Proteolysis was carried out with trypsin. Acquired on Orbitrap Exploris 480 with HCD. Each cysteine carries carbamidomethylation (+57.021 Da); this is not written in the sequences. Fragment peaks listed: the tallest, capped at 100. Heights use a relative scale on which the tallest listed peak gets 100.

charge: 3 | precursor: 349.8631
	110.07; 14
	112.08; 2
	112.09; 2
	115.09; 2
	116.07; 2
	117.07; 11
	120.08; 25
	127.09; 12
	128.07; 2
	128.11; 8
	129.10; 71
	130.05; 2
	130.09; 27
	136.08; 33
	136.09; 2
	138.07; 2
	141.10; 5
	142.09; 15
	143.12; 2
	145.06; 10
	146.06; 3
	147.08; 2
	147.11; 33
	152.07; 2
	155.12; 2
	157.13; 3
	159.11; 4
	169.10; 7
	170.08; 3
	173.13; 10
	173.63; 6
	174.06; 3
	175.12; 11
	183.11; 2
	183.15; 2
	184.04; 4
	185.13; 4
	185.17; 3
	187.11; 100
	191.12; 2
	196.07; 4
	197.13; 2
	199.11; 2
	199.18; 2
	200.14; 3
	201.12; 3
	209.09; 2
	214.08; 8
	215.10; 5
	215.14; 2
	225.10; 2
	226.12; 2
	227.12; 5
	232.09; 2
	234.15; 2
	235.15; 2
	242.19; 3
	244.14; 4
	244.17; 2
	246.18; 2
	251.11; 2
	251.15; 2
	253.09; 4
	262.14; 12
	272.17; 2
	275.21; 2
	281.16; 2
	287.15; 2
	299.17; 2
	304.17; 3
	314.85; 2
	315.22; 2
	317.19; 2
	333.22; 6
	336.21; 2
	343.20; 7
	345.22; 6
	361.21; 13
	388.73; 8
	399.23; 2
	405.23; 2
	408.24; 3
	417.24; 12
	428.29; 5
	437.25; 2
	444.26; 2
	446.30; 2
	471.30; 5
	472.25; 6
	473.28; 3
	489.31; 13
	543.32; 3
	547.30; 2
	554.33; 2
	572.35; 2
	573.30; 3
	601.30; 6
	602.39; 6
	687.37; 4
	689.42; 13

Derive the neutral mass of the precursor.
1046.567 Da; that is (m/z − 1.00728) times 3.

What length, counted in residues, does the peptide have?
10 residues long.

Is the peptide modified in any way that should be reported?
No, nothing to report.

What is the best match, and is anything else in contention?
- DVGSSIKVDK: near certain

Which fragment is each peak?
129.10 (y1-H2O); 130.09 (y1-NH3); 147.11 (y1); 187.11 (a2); 214.08 (int GSS-H2O); 215.10 (b2); 232.09 (int GSS); 262.14 (y2); 336.21 (y6-H2O²⁺); 343.20 (y3-H2O); 345.22 (y6²⁺); 361.21 (y3); 388.73 (y7²⁺); 408.24 (y8-H2O²⁺); 417.24 (y8²⁺); 428.29 (int SIKV); 471.30 (y4-H2O); 489.31 (y4); 602.39 (y5); 687.37 (b7); 689.42 (y6)

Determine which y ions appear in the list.
y1, y2, y3, y4, y5, y6, y7 and y8.

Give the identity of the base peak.
m/z 187.11 is due to a2, that is, the first 2 residues (DV), charge 1+, minus CO.

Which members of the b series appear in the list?
b2 and b7.

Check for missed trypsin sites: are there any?
The number of missed sites is 1: after K7.